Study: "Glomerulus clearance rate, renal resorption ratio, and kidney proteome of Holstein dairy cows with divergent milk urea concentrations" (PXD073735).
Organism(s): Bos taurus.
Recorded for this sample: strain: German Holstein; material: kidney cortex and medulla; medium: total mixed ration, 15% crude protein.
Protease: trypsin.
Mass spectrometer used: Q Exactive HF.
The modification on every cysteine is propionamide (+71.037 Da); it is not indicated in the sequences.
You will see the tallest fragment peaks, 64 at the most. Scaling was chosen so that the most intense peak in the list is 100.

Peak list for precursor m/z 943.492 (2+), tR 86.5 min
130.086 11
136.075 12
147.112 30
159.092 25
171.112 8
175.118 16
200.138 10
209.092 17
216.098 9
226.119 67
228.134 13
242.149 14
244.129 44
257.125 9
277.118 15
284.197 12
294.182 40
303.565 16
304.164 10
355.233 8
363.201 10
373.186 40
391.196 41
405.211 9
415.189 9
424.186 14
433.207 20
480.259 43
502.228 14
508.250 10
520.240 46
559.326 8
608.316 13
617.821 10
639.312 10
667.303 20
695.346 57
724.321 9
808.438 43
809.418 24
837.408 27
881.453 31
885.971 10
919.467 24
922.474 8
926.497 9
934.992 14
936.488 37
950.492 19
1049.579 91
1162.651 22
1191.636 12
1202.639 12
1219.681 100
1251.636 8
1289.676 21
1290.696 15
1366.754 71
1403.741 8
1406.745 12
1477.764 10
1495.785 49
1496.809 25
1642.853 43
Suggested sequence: DKFEFGILQLSQWFK
Confidence in the match: 99%
Alternative assignments: n/a
Modified residues: none
Monoisotopic mass: 1884.9774 Da
Intensity explained: 81%
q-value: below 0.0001
Neutral mass: 1884.969 Da
Order not shown by the fragments: none
Matched peaks:
130.086,y1-NH3
147.112,y1
159.092,imm. W
171.112,internal GI
216.098,internal SQ
226.119,b2-H2O
242.149,internal LQ
244.129,b2
277.118,internal FE
284.197,internal GIL
294.182,y2
355.233,internal ILQ
363.201,a3
373.186,b3-H2O
391.196,b3
405.211,internal KFE
424.186,internal FEF
480.259,y3
502.228,b4-H2O
520.240,b4
608.316,y4
639.312,a5
667.303,b5
695.346,y5
724.321,b6
808.438,y6
809.418,a7
837.408,b7
885.971,y14++
919.467,y7-NH3
934.992,parent-NH3++
936.488,y7
950.492,b8
1049.579,y8
1162.651,y9
1191.636,b10
1202.639,y10-NH3
1219.681,y10
1366.754,y11
1406.745,b12
1477.764,y12-H2O
1495.785,y12
1642.853,y13